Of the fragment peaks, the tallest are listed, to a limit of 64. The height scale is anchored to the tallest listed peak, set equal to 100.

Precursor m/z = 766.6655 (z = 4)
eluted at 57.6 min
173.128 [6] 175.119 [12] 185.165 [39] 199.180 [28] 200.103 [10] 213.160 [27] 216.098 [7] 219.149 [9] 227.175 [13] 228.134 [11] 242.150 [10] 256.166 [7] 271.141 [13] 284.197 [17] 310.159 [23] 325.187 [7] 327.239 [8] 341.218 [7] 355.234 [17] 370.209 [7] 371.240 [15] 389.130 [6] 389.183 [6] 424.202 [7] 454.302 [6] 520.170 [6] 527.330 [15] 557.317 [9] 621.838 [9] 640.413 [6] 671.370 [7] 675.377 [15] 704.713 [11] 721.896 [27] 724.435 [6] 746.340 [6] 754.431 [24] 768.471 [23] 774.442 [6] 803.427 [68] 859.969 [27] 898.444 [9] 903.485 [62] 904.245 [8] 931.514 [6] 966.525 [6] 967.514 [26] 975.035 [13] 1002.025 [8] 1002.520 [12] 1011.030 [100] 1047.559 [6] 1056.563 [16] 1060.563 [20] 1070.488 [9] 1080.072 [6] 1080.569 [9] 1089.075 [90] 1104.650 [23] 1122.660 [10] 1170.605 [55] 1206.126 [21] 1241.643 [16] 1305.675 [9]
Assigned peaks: 175.119 = y1; 557.317 = y10^2; 621.838 = y11^2; 671.370 = y12^2; 721.896 = y13^2; 803.427 = y14^2; 859.969 = y15^2; 903.485 = y16^2; 967.514 = y17^2; 1011.030 = y18^2; 1060.563 = y19^2; 1089.075 = y20^2; 1170.605 = y21^2; 1206.126 = y22^2; 1241.643 = y23^2; 1305.675 = y25^2; 213.160 = b2; 284.197 = b3; 355.234 = b4; 454.302 = b5; 724.435 = b9; 1002.025 = y18-H2O^2; 1002.520 = y18-NH3^2; 1080.072 = y20-H2O^2; 1080.569 = y20-NH3^2; 185.165 = a2; 327.239 = a4; 199.180 = int II-CO; 200.103 = int GAA; 216.098 = int SQ; 227.175 = int II; 228.134 = int AVG; 242.150 = int AAV; 256.166 = int LAA; 271.141 = int GAAA
Top candidate: VLAAVGAAAYGVSQSLYTVEGGHRAIIFSR, confident, 99%
Theoretical neutral mass: 3062.6302 Da
Error: +0.9 ppm
Matched intensity: 72%
Bond coverage: 19 of 29
Neutral mass: 3062.633 Da

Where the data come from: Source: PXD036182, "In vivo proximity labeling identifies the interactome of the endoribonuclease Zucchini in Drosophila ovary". Biological source: Drosophila melanogaster. Recorded for this sample: material: ovary; genotype: transgenic Zucchini-TurboID; treatment: bait: Zucchini-TurboID; extract: streptavidin-enriched biotinylated peptides. Protease: trypsin. The fragmentation method was HCD, and the measurements were made on Orbitrap Eclipse.